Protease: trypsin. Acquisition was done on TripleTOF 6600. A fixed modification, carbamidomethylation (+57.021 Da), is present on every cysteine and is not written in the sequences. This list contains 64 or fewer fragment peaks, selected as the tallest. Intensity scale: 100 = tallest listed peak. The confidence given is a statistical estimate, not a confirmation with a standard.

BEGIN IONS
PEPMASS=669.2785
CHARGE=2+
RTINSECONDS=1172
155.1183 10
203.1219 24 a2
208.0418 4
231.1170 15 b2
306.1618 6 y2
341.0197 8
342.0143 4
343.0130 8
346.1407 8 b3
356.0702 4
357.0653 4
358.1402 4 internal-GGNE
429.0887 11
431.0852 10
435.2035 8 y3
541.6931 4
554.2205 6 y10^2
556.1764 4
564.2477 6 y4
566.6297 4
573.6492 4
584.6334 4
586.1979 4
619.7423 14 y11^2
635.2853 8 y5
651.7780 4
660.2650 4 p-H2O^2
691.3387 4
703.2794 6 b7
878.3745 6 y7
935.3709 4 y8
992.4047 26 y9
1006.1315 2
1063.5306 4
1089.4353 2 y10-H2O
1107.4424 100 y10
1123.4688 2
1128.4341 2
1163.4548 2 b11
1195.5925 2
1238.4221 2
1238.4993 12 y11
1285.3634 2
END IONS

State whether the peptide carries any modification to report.
None to report.

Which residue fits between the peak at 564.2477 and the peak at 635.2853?
The match is alanine (A): gap 71.0376, residue mass 71.0371.

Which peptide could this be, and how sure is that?
VMDGGNEAEEMR [0.99]

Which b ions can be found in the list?
b2, b3, b7 and b11.